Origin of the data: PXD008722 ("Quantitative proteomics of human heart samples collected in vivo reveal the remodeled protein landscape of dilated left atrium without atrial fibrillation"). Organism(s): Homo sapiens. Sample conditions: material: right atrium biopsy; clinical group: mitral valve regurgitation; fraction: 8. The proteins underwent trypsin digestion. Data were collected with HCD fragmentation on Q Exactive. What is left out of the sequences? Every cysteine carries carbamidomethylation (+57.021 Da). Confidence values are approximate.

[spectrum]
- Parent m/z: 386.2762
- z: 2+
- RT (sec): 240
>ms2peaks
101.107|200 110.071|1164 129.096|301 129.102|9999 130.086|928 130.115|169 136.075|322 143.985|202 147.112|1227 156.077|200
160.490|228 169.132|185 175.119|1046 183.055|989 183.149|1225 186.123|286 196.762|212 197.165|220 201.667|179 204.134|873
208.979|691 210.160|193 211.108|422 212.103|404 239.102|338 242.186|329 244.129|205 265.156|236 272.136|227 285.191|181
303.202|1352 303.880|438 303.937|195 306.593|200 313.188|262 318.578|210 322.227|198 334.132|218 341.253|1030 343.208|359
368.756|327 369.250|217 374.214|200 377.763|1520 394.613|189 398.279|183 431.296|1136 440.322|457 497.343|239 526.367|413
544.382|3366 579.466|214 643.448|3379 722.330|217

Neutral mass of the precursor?
770.538 Da = 2 × (m/z − 1.00728).

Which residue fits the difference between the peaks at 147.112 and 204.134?
Gap of 57.022 observed, consistent with residue mass 57.021 for glycine (G).

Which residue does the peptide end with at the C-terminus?
Lysine (K)

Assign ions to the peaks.
101.11: a1
129.10: y1-H2O
130.09: y1-NH3
147.11: y1
186.12: y2-H2O
204.13: y2
210.16: b2-H2O
285.19: y3-H2O
303.20: y3
322.23: y6++
341.25: b3
377.76: p-NH3++
431.30: y4
440.32: internal VIKV
544.38: y5
643.45: y6

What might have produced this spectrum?
* KVIKVGK (prob. 0.99)

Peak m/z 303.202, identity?
m/z: 303.202 | Ion: y3 | Description: the last 3 residues (VGK), charge 1+

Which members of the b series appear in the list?
b3.